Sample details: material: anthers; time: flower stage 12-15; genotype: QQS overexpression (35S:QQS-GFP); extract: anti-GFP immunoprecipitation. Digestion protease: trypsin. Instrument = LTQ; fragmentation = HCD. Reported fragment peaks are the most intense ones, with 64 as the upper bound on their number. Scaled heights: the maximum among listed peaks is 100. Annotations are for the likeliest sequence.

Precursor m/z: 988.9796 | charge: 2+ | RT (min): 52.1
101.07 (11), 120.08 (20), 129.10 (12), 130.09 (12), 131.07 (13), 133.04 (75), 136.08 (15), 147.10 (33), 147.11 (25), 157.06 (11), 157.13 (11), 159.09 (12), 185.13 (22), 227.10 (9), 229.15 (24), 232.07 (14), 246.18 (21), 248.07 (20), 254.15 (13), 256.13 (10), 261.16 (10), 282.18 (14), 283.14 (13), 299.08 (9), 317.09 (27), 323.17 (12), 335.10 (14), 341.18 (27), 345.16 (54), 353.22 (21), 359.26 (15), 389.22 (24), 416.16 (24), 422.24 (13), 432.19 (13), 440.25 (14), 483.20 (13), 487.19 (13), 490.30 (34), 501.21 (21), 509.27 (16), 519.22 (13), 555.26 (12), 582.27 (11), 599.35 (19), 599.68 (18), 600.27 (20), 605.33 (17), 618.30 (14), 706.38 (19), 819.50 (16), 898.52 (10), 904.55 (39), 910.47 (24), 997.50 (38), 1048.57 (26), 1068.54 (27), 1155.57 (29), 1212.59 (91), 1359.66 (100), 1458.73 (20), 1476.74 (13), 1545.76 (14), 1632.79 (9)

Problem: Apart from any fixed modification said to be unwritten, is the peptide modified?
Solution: Yes. Mods: carbamidomethylation on C3.

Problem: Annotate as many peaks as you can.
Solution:
m/z 120.08: imm(F)
m/z 129.10: y1-H2O
m/z 130.09: y1-NH3
m/z 133.04: imm(C(cam))
m/z 147.11: y1
m/z 157.13: a2
m/z 185.13: b2
m/z 229.15: y2-NH3
m/z 232.07: internal AC(+57.02)
m/z 246.18: y2
m/z 248.07: internal C(+57.02)S
m/z 317.09: internal C(+57.02)SS-H2O
m/z 335.10: internal C(+57.02)SS
m/z 345.16: b3
m/z 359.26: y3
m/z 432.19: b4
m/z 490.30: y4
m/z 501.21: b5-H2O
m/z 519.22: b5
m/z 600.27: b6-H2O
m/z 605.33: y5
m/z 706.38: y6
m/z 910.47: y8
m/z 997.50: y9
m/z 1068.54: y10
m/z 1155.57: y11
m/z 1212.59: y12
m/z 1359.66: y13
m/z 1458.73: y14
m/z 1545.76: y15
m/z 1632.79: y16

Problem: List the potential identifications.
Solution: LAC(+57.02)SSVFGSASGFTDMLVK - very high, 99%

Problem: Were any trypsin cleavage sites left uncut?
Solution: No missed sites.